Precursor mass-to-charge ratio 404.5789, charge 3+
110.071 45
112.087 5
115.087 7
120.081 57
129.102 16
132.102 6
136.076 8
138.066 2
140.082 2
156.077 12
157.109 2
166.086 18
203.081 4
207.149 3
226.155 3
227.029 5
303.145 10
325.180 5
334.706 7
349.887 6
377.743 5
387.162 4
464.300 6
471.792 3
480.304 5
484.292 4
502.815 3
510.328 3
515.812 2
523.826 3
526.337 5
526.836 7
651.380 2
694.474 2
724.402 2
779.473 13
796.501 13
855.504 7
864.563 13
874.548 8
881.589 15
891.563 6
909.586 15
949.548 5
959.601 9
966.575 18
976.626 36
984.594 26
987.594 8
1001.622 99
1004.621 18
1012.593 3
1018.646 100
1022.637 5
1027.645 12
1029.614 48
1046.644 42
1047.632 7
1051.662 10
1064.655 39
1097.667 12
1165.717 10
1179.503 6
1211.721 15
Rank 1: RRRAQKLHF
Est. probability: 99%
Mods: none
Formula: C53H90N22O11
Precursor error: -0.9 ppm
Share of listed intensity explained: 46%
Bonds covered: 5 of 8
From protein: ATP-dependent RNA helicase DDX54 (DDX54, Q8TDD1)
Residues: 833-841
Species: Homo sapiens
Peak labels:
110.071 45 imm. H
112.087 5 imm. R-NH3
115.087 7 ?
120.081 57 imm. F
129.102 16 ?
132.102 6 ?
136.076 8 ?
138.066 2 ?
140.082 2 ?
156.077 12 ?
157.109 2 b2++
166.086 18 y1
203.081 4 ?
207.149 3 ?
226.155 3 b3-H2O++
227.029 5 ?
303.145 10 y2
325.180 5 ?
334.706 7 b5++
349.887 6 ?
377.743 5 ?
387.162 4 ?
464.300 6 ?
471.792 3 ?
480.304 5 ?
484.292 4 ?
502.815 3 ?
510.328 3 ?
515.812 2 ?
523.826 3 b8++
526.337 5 ?
526.836 7 ?
651.380 2 b5-NH3
694.474 2 ?
724.402 2 ?
779.473 13 b6-NH3
796.501 13 b6
855.504 7 ?
864.563 13 ?
874.548 8 ?
881.589 15 a7
891.563 6 ?
909.586 15 b7
949.548 5 ?
959.601 9 ?
966.575 18 ?
976.626 36 ?
984.594 26 ?
987.594 8 ?
1001.622 99 ?
1004.621 18 ?
1012.593 3 ?
1018.646 100 a8
1022.637 5 ?
1027.645 12 ?
1029.614 48 b8-NH3
1046.644 42 b8
1047.632 7 ?
1051.662 10 ?
1064.655 39 ?
1097.667 12 ?
1165.717 10 ?
1179.503 6 ?
1211.721 15 prec

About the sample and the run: The sample was prepared from Homo sapiens. The sample: material: lung tumor tissue; clinical group: non-small cell lung carcinoma; extract: MHC class I immunoprecipitation (W6/32), eluted peptides. Sample preparation did not include digestion with a protease. The instrument used was orbitrap.